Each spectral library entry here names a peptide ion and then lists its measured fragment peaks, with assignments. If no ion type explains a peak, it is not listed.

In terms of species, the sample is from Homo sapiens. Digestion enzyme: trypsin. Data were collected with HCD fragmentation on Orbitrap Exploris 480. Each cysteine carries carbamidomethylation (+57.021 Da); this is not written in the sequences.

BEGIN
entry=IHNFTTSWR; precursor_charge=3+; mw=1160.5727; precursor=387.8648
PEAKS
m/z 120.080 intensiteit 100 imm(F)
m/z 158.093 intensiteit 11 y1-NH3+
m/z 159.091 intensiteit 24 imm(W)
m/z 175.119 intensiteit 72 y1+
m/z 185.091 intensiteit 13 internal-TT-H2O
m/z 203.101 intensiteit 6 internal-TT
m/z 234.123 intensiteit 26 internal-NF-CO
m/z 246.123 intensiteit 11 internal-SW-CO
m/z 251.149 intensiteit 76 b2+
m/z 252.109 intensiteit 28 internal-HN
m/z 262.118 intensiteit 9 internal-NF
m/z 274.118 intensiteit 5 internal-SW
m/z 344.170 intensiteit 13 y2-NH3+
m/z 361.197 intensiteit 39 y2+
m/z 365.192 intensiteit 53 b3+
m/z 399.176 intensiteit 8 internal-HNF
m/z 431.203 intensiteit 6 y3-NH3+
m/z 448.229 intensiteit 97 y3+
m/z 484.263 intensiteit 11 a4+
m/z 512.258 intensiteit 15 b4+
m/z 531.264 intensiteit 9 y4-H2O+
m/z 549.276 intensiteit 89 y4+
m/z 595.297 intensiteit 14 b5-H2O+
END
Estimated confidence: 99%

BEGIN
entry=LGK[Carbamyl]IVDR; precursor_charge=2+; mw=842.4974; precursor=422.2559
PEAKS
m/z 143.118 intensiteit 25 a2+
m/z 158.091 intensiteit 6 y1-NH3+
m/z 171.112 intensiteit 62 b2+
m/z 175.119 intensiteit 73 y1+
m/z 290.147 intensiteit 14 y2+
m/z 325.183 intensiteit 13 b3-NH3+
m/z 342.212 intensiteit 13 b3+
m/z 389.213 intensiteit 73 y3+
m/z 502.296 intensiteit 100 y4+
m/z 656.367 intensiteit 20 y5-NH3+
m/z 673.403 intensiteit 10 y5+
m/z 713.391 intensiteit 71 y6-NH3+
m/z 730.415 intensiteit 30 y6+
END
Estimated confidence: 90%

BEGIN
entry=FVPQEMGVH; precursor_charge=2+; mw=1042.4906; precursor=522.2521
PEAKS
m/z 120.080 intensiteit 100 imm(F)
m/z 156.076 intensiteit 68 y1+
m/z 169.133 intensiteit 5 internal-VP-CO
m/z 197.128 intensiteit 10 internal-VP
m/z 198.124 intensiteit 9 internal-PQ-CO
m/z 219.149 intensiteit 70 a2+
m/z 226.119 intensiteit 25 internal-PQ
m/z 247.143 intensiteit 8 b2+
m/z 255.145 intensiteit 4 y2+
m/z 312.166 intensiteit 8 y3+
m/z 355.160 intensiteit 14 internal-PQE
m/z 443.204 intensiteit 9 y4+
m/z 486.198 intensiteit 4 internal-PQEM
m/z 543.217 intensiteit 6 internal-PQEMG
m/z 554.229 intensiteit 7 y5-H2O+
m/z 572.249 intensiteit 19 y5+
m/z 642.288 intensiteit 10 internal-PQEMGV
m/z 683.279 intensiteit 14 y6-NH3+
m/z 700.303 intensiteit 15 y6+
m/z 797.354 intensiteit 27 y7+
END
Estimated confidence: 99%

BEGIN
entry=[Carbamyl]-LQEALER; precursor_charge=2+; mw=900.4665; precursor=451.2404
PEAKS
m/z 129.102 intensiteit 100 a1+
m/z 157.097 intensiteit 33 b1+
m/z 157.134 intensiteit 3 internal-AL-CO
m/z 158.092 intensiteit 5 y1-NH3+
m/z 173.092 intensiteit 2 internal-EA-CO
m/z 175.119 intensiteit 54 y1+
m/z 185.128 intensiteit 4 internal-AL
m/z 201.087 intensiteit 3 internal-EA
m/z 215.139 intensiteit 5 internal-LE-CO
m/z 225.124 intensiteit 8 internal-LE-H2O
m/z 230.113 intensiteit 3 internal-QE-CO
m/z 240.098 intensiteit 4 internal-QE-H2O
m/z 243.133 intensiteit 6 internal-LE
m/z 257.161 intensiteit 4 a2+
m/z 258.107 intensiteit 9 internal-QE
m/z 268.128 intensiteit 10 b2-NH3+
m/z 285.155 intensiteit 13 b2+
m/z 286.150 intensiteit 3 y2-H2O+
m/z 287.134 intensiteit 10 y2-NH3+
m/z 296.160 intensiteit 3 internal-EAL-H2O
m/z 304.161 intensiteit 26 y2+
m/z 314.170 intensiteit 3 internal-EAL
m/z 329.145 intensiteit 3 internal-QEA
m/z 400.217 intensiteit 4 y3-NH3+
m/z 414.193 intensiteit 3 b3+
m/z 417.245 intensiteit 30 y3+
m/z 485.230 intensiteit 2 b4+
m/z 488.281 intensiteit 64 y4+
m/z 599.313 intensiteit 12 y5-H2O+
m/z 617.324 intensiteit 99 y5+
m/z 728.355 intensiteit 32 y6-NH3+
m/z 745.381 intensiteit 53 y6+
END
Estimated confidence: 90%